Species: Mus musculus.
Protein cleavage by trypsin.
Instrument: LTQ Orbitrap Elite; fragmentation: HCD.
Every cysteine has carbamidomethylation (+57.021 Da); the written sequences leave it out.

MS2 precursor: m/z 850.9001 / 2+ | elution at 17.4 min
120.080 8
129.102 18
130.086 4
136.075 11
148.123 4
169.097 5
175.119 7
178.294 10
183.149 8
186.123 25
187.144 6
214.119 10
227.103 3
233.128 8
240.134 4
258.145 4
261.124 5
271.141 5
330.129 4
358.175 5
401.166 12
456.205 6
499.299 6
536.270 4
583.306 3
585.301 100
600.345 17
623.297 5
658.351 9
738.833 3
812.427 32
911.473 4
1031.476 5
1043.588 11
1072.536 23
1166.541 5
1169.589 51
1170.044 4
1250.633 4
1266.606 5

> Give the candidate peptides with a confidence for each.
ADVDMPPYPDTPVQR
Estimated probability: 99%

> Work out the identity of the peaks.
imm Y 136.075
y(1) 175.119
internal-PY-CO 233.128
a(3) 258.145
internal-PY 261.124
internal-DVD 330.129
internal-PPY 358.175
b(4) 401.166
y(4) 499.299
y(10)²⁺ 585.301
y(5) 600.345
y(7) 812.427
y(9) 1072.536
y(10) 1169.589

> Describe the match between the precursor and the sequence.
With a calculated m/z of 850.9011, the error comes to -1.1 ppm.

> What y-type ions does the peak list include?
y1, y4, y5, y7, y9 and y10.

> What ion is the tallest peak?
m/z 585.301 is due to y(10)²⁺, that is, the last 10 residues (PPYPDTPVQR), charge 2+.